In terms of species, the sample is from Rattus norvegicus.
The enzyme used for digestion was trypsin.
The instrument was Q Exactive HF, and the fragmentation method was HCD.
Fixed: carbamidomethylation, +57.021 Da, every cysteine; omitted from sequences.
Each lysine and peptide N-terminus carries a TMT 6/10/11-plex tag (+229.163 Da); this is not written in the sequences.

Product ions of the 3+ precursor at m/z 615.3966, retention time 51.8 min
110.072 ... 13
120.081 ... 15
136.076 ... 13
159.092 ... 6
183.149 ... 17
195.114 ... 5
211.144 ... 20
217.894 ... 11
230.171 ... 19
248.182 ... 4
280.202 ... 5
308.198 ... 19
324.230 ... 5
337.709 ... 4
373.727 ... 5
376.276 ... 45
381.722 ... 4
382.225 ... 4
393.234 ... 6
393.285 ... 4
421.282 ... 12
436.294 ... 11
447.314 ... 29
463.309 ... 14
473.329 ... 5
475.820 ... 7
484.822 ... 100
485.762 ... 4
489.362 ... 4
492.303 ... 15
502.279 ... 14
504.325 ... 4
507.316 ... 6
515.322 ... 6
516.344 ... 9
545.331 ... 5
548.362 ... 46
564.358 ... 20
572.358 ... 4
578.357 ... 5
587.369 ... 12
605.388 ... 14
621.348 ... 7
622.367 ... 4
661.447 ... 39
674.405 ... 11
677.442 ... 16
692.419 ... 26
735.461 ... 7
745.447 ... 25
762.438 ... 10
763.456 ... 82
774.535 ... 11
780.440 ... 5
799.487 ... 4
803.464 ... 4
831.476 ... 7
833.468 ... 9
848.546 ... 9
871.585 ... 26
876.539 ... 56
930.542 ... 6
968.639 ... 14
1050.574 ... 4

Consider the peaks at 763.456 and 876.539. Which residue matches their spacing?
The observed gap, 113.083, agrees with the residue mass of leucine or isoleucine (L/I), 113.084.

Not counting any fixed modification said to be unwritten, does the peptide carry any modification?
No, none.

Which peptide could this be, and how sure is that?
YVISAIPPILTAK - 99%

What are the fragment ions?
y7(2+) = 484.82, b5 = 763.46, b6 = 876.54, y3 = 548.36, y1 = 376.28, y4 = 661.45, y2 = 447.31, b4 = 692.42, y6 = 871.59, b5-H2O = 745.45, internal-IP = 211.14, internal-IPP = 308.20, tag ion = 230.17, internal-IP-CO = 183.15, b2 = 492.30, b3 = 605.39, y7 = 968.64, Imm-Y = 136.08, internal-IPPI = 421.28, y6(2+) = 436.29, b4-H2O = 674.41, y5 = 774.54, a6 = 848.55, y7-H2O(2+) = 475.82, a5 = 735.46, b1 = 393.23, internal-PP = 195.11, internal-PIL = 324.23

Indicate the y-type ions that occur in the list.
y1, y2, y3, y4, y5, y6 and y7.

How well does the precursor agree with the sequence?
The error is +4.9 ppm, given a calculated m/z of 615.3936.